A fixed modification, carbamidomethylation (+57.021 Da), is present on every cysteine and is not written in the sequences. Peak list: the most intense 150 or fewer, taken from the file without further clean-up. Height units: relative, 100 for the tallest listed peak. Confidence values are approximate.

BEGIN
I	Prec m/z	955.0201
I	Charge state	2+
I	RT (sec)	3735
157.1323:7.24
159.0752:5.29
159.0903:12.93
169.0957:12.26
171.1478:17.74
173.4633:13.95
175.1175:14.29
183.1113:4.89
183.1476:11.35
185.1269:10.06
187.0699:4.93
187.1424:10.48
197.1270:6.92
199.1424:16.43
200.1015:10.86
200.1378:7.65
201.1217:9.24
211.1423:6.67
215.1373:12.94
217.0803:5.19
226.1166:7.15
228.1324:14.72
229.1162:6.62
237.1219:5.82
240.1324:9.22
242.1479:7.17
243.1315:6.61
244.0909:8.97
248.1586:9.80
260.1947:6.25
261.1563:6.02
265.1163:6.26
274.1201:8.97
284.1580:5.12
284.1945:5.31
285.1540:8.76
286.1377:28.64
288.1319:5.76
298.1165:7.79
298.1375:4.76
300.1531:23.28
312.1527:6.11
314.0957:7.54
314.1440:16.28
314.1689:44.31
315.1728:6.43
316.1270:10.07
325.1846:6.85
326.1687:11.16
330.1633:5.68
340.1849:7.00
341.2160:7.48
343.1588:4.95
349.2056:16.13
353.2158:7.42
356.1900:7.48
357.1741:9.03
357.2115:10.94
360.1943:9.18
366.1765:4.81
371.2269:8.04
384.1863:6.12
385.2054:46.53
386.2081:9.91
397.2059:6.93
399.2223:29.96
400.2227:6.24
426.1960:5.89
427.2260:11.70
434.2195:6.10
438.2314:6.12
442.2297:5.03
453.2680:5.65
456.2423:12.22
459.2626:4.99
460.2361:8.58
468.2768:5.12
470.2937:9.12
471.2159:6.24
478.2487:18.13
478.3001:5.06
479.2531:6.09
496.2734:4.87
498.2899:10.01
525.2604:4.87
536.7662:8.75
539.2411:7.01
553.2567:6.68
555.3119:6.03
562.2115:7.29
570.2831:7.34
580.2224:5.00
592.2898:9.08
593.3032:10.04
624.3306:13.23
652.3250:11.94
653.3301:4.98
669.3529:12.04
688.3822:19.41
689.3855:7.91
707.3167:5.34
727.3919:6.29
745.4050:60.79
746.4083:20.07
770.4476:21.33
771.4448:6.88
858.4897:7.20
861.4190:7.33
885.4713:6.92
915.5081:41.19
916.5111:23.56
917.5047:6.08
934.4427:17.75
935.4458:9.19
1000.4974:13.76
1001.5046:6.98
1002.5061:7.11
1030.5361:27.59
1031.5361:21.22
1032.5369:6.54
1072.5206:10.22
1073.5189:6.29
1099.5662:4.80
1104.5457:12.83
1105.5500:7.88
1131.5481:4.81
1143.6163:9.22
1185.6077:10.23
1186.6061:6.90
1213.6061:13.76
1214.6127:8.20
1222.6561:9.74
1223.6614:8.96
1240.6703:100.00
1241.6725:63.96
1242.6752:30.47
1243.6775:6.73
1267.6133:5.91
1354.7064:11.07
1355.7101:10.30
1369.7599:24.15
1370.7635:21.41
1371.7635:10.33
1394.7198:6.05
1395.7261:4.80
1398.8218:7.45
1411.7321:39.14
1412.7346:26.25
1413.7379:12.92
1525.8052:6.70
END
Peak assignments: 157.13 = int. AL-CO, 159.08 = int. DA-CO, 171.15 = a2, 183.15 = int. PI-CO, 185.13 = int. AL, 187.07 = int. DA, 199.14 = b2, 201.12 = int. ID-CO, 211.14 = int. PI, 215.14 = int. IE-CO, 228.13 = int. GLG, 229.12 = int. ID, 242.15 = int. ALG, 243.13 = int. IE, 248.16 = y2, 285.15 = int. LGN, 286.14 = int. VDA, 300.15 = int. DAL, 314.17 = b3, 315.17 = b3 iso1, 325.18 = int. NPI, 326.17 = int. PID, 340.18 = int. PIE, 343.16 = int. DGLG, 349.21 = y3, 356.19 = int. ALGN, 357.17 = int. DALG, 357.21 = a4, 385.21 = b4, 386.21 = b4 iso1, 397.21 = int. GPIE, 399.22 = int. VDAL, 400.22 = int. VDAL iso1, 460.24 = y4-H2O, 470.29 = a5, 478.25 = y4, 479.25 = y4 iso1, 496.27 = int. PIDGL, 498.29 = b5, 555.31 = b6, 652.33 = b7-NH3, 653.33 = b7-NH3 iso1, 669.35 = b7, 688.38 = y6, 689.39 = y6 iso1, 727.39 = y7-H2O, 745.41 = y7, 746.41 = y7 iso1, 858.49 = y8, 915.51 = y9, 916.51 = y9 iso1, 1030.54 = y10, 1031.54 = y10 iso1, 1032.54 = y10 iso2, 1143.62 = y11, 1222.66 = y12-H2O, 1223.66 = y12-H2O iso1, 1240.67 = y12, 1241.67 = y12 iso1, 1242.68 = y12 iso2, 1243.68 = y12 iso3, 1354.71 = y13, 1355.71 = y13 iso1, 1411.73 = y14, 1412.73 = y14 iso1, 1413.74 = y14 iso2
Top hit: VVDALGNPIDGLGPIETTK - very high
PTMs: none | Elemental formula: C84H141N21O29 | Monoisotopic mass: 1908.0204 Da | Bonds covered: 15 of 18 | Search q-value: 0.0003 | Measured neutral mass: 1908.026 Da | Stretches of unproven order: P14-I15, T18-K19

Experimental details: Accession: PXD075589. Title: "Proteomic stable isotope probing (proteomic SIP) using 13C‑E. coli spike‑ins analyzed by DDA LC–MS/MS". Conditions of this sample: organism: mouse gut microbiome with Escherichia coli spike-in; material: feces peptides spiked with E. coli peptides; treatment: 13C-labeled E. coli peptide spike-in; dose: 50 atom% 13C. The proteins underwent trypsin digestion. Instrument: Orbitrap Fusion (fragmentation by HCD).